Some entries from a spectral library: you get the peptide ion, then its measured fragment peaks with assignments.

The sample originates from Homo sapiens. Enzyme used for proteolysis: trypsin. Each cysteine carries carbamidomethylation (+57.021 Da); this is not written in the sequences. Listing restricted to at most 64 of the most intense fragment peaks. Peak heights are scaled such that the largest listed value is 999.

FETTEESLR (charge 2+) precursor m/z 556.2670
    84.045=57 "immonium E-H2O"
    84.081=23
    86.097=45 "immonium L/I"
    102.055=81 "immonium E"
    110.071=18
    120.081=999 "immonium F"
    122.081=15
    129.102=34
    130.087=15
    136.076=16
    157.097=13
    173.129=12
    175.105=13
    175.120=100 "y(1)"
    178.054=15
    185.092=54 "TT-H2O internal"
    186.091=95
    192.999=27
    203.103=40 "TT internal"
    204.103=13
    210.025=109
    213.087=29 "ET-H2O internal"
    217.091=35
    231.098=21 "ET internal"
    249.123=674 "a(2)"
    268.128=13
    277.118=397 "b(2)"
    288.204=25 "y(2)"
    296.125=16
    314.135=23
    332.155=11
    334.140=10
    360.153=22 "b(3)-H2O"
    367.688=17 "y(6) 2+"
    375.235=104 "y(3)"
    378.163=37 "b(3)"
    387.192=32
    400.201=56
    409.207=27 "y(7)-H2O 2+"
    425.166=12
    446.714=10
    455.718=21
    461.199=17 "b(4)-H2O"
    486.268=14 "y(4)-H2O"
    496.739=20
    504.277=173 "y(4)"
    529.258=12
    538.258=22
    538.753=22
    547.266=31 "precursor-H2O 2+"
    615.310=18 "y(5)-H2O"
    633.321=188 "y(5)"
    642.357=11
    716.360=14 "y(6)-H2O"
    734.367=248 "y(6)"
    791.386=32
    799.393=19
    817.407=37 "y(7)-H2O"
    818.394=19 "y(7)-NH3"
    835.416=762 "y(7)"
    845.395=11
    928.429=17
    946.448=63 "y(8)-H2O"
    964.459=96 "y(8)"
Match probability: 0.99

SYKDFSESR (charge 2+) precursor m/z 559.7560
    84.045=23 "immonium E-H2O"
    84.082=294 "immonium K-NH3"
    86.097=76
    87.056=27
    104.053=35
    110.072=59
    112.088=51 "immonium R-NH3"
    122.081=113
    129.102=999
    130.087=53
    133.061=66
    136.076=135 "immonium Y"
    147.113=103
    157.109=36 "y(1)-H2O"
    158.093=33 "y(1)-NH3"
    175.119=297 "y(1)"
    178.086=23
    186.087=36
    210.025=111
    216.535=107
    223.108=625 "a(2)"
    226.118=29
    230.150=22
    234.024=28
    239.105=95 "b(4)-NH3 2+"
    243.108=53
    244.130=28 "KD internal"
    248.160=72
    251.101=48 "b(2)"
    262.151=209 "y(2)"
    279.134=72
    281.125=39
    291.044=83
    292.167=48 "YK internal"
    379.199=24 "b(3)"
    388.242=86
    391.196=33 "y(3)"
    419.230=21
    426.199=87 "y(7)-NH3 2+"
    434.712=333 "y(7) 2+"
    467.231=32
    478.226=117 "y(4)"
    486.244=25
    494.224=59 "b(4)"
    507.603=70
    507.940=46
    516.243=64 "y(8) 2+"
    524.252=25
    539.626=121
    539.961=86
    553.964=177
    554.298=124
    599.326=23
    607.283=24 "y(5)-H2O"
    625.294=303 "y(5)"
    730.886=68
    740.321=618 "y(6)"
    751.889=27
    752.399=32
    757.384=30
    842.472=24
    868.416=245 "y(7)"
    870.469=47
    916.434=25
Match probability: 0.90

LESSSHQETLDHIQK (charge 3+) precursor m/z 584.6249
    122.081=999
    129.103=284 "y(1)-H2O"
    130.086=40 "y(1)-NH3"
    136.076=68
    144.048=49
    147.113=91 "y(1)"
    160.043=127
    175.000=72
    175.119=119
    176.020=211
    178.053=583
    180.049=69
    194.030=55
    210.026=170
    212.021=53
    212.041=194
    215.140=328 "a(2)"
    220.047=36
    226.153=36
    234.025=42
    236.042=37
    243.134=179 "b(2)"
    252.036=261
    258.145=86 "y(2)-NH3"
    275.172=69 "y(2)"
    301.130=72
    331.220=58
    354.001=37
    355.062=43
    358.653=42
    388.258=36 "y(3)"
    438.739=40
    445.060=103
    446.050=41
    521.322=54
    525.312=121 "y(4)"
    527.227=49
    553.273=364
    561.733=50
    562.827=81
    563.276=84
    564.208=47
    569.265=83
    624.825=43 "y(10) 2+"
    625.315=38
    628.198=36
    640.337=44 "y(5)"
    649.379=64
    656.268=66
    682.805=50 "b(12) 2+"
    711.842=41 "y(12) 2+"
    716.306=41
    746.350=44 "y(13)-H2O 2+"
    747.347=82
    755.370=249 "y(13) 2+"
    770.452=107
    778.421=78
    781.340=40
    810.881=114 "y(14)-H2O 2+"
    819.888=77 "y(14) 2+"
    845.346=38
    975.361=37
    985.426=50
    1111.562=56 "y(9)"
Match probability: 0.99